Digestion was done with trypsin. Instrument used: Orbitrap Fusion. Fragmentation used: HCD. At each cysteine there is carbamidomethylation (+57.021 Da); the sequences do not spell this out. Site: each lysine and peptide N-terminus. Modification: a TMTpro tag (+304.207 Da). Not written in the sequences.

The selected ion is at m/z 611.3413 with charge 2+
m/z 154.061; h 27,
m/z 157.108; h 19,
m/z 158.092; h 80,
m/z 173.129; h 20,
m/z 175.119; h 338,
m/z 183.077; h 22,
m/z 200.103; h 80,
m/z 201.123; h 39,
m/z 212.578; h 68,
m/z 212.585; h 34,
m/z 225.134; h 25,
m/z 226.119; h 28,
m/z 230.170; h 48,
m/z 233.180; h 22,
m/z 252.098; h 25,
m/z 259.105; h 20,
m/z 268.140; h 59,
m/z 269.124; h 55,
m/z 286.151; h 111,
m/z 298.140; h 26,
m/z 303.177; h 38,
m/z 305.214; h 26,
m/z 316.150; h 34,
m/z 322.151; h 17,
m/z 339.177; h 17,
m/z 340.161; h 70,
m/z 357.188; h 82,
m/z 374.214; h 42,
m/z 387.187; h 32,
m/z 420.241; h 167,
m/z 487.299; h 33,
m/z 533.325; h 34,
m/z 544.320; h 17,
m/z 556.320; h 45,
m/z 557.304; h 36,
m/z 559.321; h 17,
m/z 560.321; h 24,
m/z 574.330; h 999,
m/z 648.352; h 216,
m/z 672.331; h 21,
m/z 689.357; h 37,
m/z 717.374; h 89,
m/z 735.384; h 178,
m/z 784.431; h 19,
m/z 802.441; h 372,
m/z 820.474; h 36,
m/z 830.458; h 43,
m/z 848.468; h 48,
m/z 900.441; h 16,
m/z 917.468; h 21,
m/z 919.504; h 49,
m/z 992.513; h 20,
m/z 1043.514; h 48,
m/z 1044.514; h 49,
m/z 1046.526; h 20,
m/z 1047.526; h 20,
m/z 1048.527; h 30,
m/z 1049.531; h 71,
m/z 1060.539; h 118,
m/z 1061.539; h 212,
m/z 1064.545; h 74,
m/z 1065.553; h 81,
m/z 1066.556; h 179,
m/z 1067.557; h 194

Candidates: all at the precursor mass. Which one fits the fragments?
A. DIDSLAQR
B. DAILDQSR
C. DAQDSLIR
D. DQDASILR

A, which is DIDSLAQR. A count of matched b and y ions gives 13 for A, 3 for B, 3 for C and 3 for D.

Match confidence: very strong
Explained peaks: y(1)-H2O (157.108), y(1)-NH3 (158.092), internal-SL-CO (173.129), y(1) (175.119), internal-AQ (200.103), internal-SL (201.123), y(2)-NH3 (286.151), internal-IDS-H2O (298.140), y(2) (303.177), intact tag (305.214), internal-IDS (316.150), y(3)-NH3 (357.188), y(3) (374.214), internal-DSLA (387.187), b(1) (420.241), y(4) (487.299), b(2) (533.325), y(5)-H2O (556.320), y(5)-NH3 (557.304), y(5) (574.330), b(3) (648.352), y(6)-NH3 (672.331), y(6) (689.357), b(4)-H2O (717.374), b(4) (735.384), y(7)-H2O (784.431), y(7) (802.441), a(5) (820.474), b(5)-H2O (830.458), b(5) (848.468), b(6) (919.504)